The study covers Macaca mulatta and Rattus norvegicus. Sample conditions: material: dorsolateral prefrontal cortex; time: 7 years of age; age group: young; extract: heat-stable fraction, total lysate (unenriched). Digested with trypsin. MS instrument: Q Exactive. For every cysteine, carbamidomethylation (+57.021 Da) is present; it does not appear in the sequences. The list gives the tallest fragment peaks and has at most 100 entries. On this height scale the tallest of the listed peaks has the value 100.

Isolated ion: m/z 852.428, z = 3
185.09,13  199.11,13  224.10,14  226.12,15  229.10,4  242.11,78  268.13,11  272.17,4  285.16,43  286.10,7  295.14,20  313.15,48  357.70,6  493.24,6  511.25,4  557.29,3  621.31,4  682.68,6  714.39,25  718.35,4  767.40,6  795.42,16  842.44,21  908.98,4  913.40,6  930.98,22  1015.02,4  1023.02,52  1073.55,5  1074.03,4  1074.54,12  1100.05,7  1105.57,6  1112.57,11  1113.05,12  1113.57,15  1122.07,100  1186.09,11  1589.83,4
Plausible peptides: {"SPGAPTPSPMVAQGTQTPHRPSTPR": "90%"}
Chemical formula: C108H175N35O35S
Calculated mass: 2554.2711 Da
Intensity explained: 75%
Bonds covered: 8 of 24
Order not fixed by the main ion series: S1-P2, P7-S8, P9-V11, A12-T23, P24-R25
Peak labels: y21++ 1122.07; b3+ 242.11; y19++ 1023.02; b4+ 313.15; a4+ 285.16; y17++ 930.98; b4-H2O+ 295.14; int(PGA) 226.12; y21-NH3++ 1113.57; b3-H2O+ 224.10; b2+ 185.09; int(PT) 199.11; y21-H2O++ 1113.05; y23++ 1186.09; y14++ 767.40; b6-H2O+ 493.24; y20++ 1073.55; int(PM) 229.10; b6+ 511.25; y2+ 272.17